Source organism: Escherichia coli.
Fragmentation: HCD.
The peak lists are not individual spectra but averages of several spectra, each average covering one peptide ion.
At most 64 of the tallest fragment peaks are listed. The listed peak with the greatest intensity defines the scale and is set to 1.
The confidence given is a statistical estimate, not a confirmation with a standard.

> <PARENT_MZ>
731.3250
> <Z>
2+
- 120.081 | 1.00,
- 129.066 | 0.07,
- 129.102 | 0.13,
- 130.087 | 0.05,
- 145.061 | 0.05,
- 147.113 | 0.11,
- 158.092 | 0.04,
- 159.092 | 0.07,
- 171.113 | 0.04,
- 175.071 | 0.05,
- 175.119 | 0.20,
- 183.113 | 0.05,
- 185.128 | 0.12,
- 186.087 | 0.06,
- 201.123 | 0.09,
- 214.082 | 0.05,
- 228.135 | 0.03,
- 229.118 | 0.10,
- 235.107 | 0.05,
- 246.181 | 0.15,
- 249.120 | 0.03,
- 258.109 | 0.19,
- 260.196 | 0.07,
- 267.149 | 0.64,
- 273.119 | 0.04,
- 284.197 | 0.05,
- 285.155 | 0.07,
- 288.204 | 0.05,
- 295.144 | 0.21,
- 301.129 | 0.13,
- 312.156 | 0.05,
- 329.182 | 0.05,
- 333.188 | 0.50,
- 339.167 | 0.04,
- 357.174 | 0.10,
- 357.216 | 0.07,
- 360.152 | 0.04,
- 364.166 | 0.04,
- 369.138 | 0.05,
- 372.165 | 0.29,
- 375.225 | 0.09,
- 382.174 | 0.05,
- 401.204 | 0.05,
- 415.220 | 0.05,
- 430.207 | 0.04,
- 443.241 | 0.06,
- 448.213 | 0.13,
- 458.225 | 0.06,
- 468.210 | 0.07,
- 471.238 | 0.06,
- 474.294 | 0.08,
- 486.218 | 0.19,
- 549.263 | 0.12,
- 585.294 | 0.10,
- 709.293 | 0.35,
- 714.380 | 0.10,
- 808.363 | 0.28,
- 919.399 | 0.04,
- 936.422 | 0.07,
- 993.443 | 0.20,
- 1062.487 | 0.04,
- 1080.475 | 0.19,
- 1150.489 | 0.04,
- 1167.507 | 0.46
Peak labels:
imm F: 120.08
a2: 267.15
y3: 333.19
y11: 1167.51
y6: 709.29
y7: 808.36
b2: 295.14
y9: 993.44
y1: 175.12
y10: 1080.48
y4: 448.21
y5: 549.26
y8: 936.42
internal GQV: 285.16
internal GQ: 186.09
b3: 382.17
internal SG: 145.06
internal SS: 175.07
internal FS: 235.11
y4-18: 430.21
internal SSGQ: 360.15
b3-18: 364.17
y8-17: 919.40
y11-17: 1150.49
y1-17: 158.09
internal SGQ: 273.12
internal QV: 228.14
Candidates, best first: {"FFSSGQVC(cam)TN(deam)GTR": "99%"}
Modifications: carbamidomethylation on C8 and deamidation on N10 | Share of listed intensity explained: 62% | Taxon: Escherichia coli